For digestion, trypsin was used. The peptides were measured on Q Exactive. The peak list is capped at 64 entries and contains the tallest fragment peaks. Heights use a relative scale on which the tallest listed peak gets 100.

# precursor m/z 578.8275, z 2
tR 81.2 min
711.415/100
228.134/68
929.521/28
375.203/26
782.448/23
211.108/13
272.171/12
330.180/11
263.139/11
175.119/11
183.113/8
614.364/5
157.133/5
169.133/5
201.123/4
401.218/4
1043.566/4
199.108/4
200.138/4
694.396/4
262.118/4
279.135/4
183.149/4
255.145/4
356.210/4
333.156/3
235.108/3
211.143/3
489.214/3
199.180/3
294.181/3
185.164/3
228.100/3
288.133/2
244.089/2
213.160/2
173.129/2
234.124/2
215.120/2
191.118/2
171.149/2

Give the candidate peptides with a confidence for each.
LNFAPTIQPR
Confidence: firm

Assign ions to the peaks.
y1+ = 175.119 | y2+ = 272.171 | y5+ = 614.364 | y6+ = 711.415 | y6++ = 356.210 | y7+ = 782.448 | y8+ = 929.521 | y9+ = 1043.566 | b2+ = 228.134 | b3+ = 375.203 | y2-NH3+ = 255.145 | y6-NH3+ = 694.396 | b2-NH3+ = 211.108 | a2+ = 200.138 | internal PT = 199.108 | internal NF-CO = 234.124 | internal NF = 262.118 | internal NFA = 333.156

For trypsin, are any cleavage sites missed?
Count: 0.

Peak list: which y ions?
y1, y2, y5, y6, y7, y8 and y9.